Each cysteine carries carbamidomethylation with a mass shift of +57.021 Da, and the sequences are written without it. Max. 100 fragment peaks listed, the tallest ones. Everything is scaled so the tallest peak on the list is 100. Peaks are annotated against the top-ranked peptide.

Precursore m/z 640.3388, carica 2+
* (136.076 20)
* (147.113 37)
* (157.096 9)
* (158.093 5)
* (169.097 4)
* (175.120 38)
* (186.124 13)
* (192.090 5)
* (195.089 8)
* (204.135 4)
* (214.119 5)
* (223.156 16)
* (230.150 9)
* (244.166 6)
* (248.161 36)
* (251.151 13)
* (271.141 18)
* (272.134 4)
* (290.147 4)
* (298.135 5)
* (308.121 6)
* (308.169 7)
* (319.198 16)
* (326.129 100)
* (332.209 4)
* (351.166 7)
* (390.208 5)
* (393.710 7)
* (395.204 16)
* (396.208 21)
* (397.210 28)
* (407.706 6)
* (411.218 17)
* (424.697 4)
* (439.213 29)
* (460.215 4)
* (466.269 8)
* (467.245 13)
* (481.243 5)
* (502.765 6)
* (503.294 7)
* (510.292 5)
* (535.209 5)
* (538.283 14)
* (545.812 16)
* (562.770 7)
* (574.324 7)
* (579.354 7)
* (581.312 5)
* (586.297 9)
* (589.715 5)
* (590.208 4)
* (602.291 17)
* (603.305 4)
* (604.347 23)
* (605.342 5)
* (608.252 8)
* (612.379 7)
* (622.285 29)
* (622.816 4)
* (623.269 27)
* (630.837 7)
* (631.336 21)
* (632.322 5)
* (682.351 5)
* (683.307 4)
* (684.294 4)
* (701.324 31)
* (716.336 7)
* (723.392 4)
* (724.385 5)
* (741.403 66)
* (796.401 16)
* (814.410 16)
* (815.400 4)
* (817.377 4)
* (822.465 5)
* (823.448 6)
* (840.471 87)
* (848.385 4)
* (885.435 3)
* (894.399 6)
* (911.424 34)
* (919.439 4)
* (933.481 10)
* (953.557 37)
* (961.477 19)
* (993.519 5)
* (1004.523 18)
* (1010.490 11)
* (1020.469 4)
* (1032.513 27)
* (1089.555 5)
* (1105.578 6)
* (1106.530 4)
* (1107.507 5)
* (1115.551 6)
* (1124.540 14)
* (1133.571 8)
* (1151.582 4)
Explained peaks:
y(1) 147.11
y(2) 248.16
y(3) 319.20
y(4) 466.27
y(5) 579.35
b(5) 586.30
b(6) 701.32
b(6)++ 351.17
b(7) 814.41
b(7)++ 407.71
b(8) 961.48
b(8)++ 481.24
b(9) 1032.51
b(10) 1133.57
y(2)-H2O 230.15
y(10)-NH3 1106.53
b(6)-H2O 683.31
b(6)-NH3 684.29
b(7)-H2O 796.40
b(10)-H2O 1115.55
a(8) 933.48
a(9) 1004.52
precursor-H2O++ 631.34
Matches:
* RKEGDDIFATK	85%
* MGHIVHTLTNR via the M+1 peak	5%
Different peptides fit this precursor.
Theoretical neutral mass: 1278.6568 Da
Matched intensity: 25%
Observed mass: 1278.663 Da

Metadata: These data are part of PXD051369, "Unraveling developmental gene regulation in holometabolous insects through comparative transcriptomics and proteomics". In terms of species, the sample is from Bombyx mori. Sample conditions: material: whole animal; time: pupa, day 3 post-pupation; stage: pupa. Digestion of the proteins employed trypsin. Measured on Orbitrap Exploris 480 (HCD).